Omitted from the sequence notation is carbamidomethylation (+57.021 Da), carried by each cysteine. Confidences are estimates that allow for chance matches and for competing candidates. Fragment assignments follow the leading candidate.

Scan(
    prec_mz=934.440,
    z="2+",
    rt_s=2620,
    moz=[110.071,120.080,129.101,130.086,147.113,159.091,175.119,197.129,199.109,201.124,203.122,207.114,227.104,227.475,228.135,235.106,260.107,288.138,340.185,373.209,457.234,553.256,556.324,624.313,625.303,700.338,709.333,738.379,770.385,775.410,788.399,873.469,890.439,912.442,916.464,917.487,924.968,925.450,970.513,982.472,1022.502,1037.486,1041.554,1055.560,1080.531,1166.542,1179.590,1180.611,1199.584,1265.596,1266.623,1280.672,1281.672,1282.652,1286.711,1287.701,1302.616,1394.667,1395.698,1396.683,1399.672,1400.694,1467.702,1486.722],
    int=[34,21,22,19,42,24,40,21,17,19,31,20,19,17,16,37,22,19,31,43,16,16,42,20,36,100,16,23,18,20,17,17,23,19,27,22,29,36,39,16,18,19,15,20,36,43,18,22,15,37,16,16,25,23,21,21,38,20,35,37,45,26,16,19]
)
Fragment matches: 110.071 immonium H, 120.080 immonium F, 175.119 y1, 207.114 a2, 228.135 int(LGG), 235.106 b2, 556.324 y6, 700.338 y13²⁺, 925.450 p-H2O²⁺, 1302.616 y12, 1399.672 y13, 1486.722 y14
Peptide call: SFFSPPEGYYHPLGGGR (0.90)
PTMs: none
Chemical formula: C88H118N22O24
Calculated monoisotopic mass: 1866.8689 Da
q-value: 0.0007
Observed mass: 1866.865 Da
Order taken from the database: S1-F2, P6-H11, P12-G16

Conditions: Sample: Bos taurus. Recorded for this sample: strain: Holstein; material: rumen epithelium. Digestion was done with trypsin. Acquired on Q Exactive HF with HCD.